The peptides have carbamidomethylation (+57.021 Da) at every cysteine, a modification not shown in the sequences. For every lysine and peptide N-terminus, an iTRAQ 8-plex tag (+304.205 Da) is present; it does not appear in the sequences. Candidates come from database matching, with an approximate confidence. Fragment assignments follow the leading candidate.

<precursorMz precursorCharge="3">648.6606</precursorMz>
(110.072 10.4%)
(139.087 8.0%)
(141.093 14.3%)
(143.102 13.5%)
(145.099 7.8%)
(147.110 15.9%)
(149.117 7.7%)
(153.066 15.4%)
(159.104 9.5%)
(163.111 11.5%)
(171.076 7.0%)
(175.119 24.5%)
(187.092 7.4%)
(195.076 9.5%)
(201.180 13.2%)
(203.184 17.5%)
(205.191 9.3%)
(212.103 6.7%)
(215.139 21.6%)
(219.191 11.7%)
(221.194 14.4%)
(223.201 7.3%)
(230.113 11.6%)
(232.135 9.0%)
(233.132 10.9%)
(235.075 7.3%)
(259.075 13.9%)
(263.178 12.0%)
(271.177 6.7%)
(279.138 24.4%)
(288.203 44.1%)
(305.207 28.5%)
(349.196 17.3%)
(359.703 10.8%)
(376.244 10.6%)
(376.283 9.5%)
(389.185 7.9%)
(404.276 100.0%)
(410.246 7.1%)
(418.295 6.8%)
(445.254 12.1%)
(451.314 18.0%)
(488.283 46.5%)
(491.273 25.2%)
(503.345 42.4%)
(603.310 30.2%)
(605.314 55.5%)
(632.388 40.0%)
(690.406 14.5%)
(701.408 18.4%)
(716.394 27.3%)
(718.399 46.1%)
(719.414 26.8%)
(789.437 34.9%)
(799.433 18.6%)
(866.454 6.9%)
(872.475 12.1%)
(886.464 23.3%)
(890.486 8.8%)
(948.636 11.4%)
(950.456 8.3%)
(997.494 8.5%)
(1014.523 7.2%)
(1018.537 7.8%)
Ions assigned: y(1) (175.119); y(2)-NH3 (271.177); y(2) (288.203); a(1) (376.283); b(1) (404.276); y(4) (488.283); b(2) (503.345); y(5) (603.310); b(3) (632.388); b(4)-H2O (701.408); y(6) (716.394); b(4) (719.414); b(5) (866.454); y(8)-CH4SO (886.464); y(8) (950.456)
First choice: VVESM[+15.9949]QSM[+15.9949]LDAEIR (very strong)
Precursor mass error: -2.4 ppm
Share of listed intensity explained: 39%
Cleavages seen: 11 of 13
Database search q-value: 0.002

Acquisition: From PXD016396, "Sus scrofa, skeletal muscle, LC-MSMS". The sample material stems from Sus scrofa domesticus. The sample: run type: fraction series; strain: Duroc x Landrace x Large White crossbred; material: longissimus dorsi skeletal muscle; multiplexed diets: control (1.31% lysine), lysine deficiency (0.83% lysine), lysine rescue, pooled reference; fraction: 8. The sample was digested using trypsin. MS2 spectra: HCD, acquired on Orbitrap Fusion.